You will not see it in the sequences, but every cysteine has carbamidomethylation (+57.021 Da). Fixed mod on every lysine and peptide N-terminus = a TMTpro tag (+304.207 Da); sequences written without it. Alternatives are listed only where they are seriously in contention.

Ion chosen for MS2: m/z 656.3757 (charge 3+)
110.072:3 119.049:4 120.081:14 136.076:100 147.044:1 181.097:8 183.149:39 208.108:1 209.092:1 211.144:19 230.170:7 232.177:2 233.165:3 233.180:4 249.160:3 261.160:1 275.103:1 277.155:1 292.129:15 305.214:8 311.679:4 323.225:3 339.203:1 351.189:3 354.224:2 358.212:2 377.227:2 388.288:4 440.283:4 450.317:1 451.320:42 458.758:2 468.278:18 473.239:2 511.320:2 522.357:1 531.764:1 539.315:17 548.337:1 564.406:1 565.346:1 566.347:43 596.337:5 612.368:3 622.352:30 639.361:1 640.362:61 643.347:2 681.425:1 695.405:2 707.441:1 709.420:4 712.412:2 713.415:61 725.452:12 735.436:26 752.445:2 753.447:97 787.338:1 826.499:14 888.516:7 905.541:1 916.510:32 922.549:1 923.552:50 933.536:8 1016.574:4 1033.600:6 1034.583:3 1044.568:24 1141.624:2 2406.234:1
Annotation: [(451.32, "y(1)+"), (566.35, "y(2)+"), (713.42, "y(3)+"), (826.50, "y(4)+"), (923.55, "y(5)+"), (468.28, "b(1)+"), (539.32, "b(2)+"), (640.36, "b(3)+"), (753.45, "b(4)+"), (916.51, "b(5)+"), (1044.57, "b(6)+"), (1141.62, "b(7)+"), (548.34, "y(2)-H2O+"), (695.41, "y(3)-H2O+"), (905.54, "y(5)-H2O+"), (1033.60, "y(6)-H2O+"), (1034.58, "y(6)-NH3+"), (622.35, "b(3)-H2O+"), (735.44, "b(4)-H2O+"), (440.28, "a(1)+"), (511.32, "a(2)+"), (612.37, "a(3)+"), (725.45, "a(4)+"), (888.52, "a(5)+"), (1016.57, "a(6)+"), (183.15, "int PL-CO"), (211.14, "int PL"), (233.17, "int LF-CO"), (249.16, "int LY-CO"), (261.16, "int LF"), (277.16, "int LY"), (292.13, "int YQ"), (339.20, "int QPL"), (358.21, "int PLF"), (473.24, "int PLFD"), (120.08, "immonium F"), (136.08, "immonium Y"), (305.21, "intact tag")]
Assignment: YATLYQPLFDK, 99%
Molecular formula: C82[13C]14H145N15[15N]4O24
Matched intensity: 90%
Bond coverage: 10 of 10
Protein match: Nucleosome assembly protein 1-like 1 isoform X1 (NAP1L1, A0A9F5J3P0)
Residues: 107-117

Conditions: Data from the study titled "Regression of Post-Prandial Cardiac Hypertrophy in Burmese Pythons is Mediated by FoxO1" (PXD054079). Taxonomy: Python bivittatus. Sample conditions: material: heart ventricle tissue; mixed: pooled feeding timepoints (TMT multiplex). The protein sample was treated with trypsin for digestion. The instrument used was Q Exactive HF-X. Processing: isotope clusters collapsed and converted to charge 1; other peaks left as measured.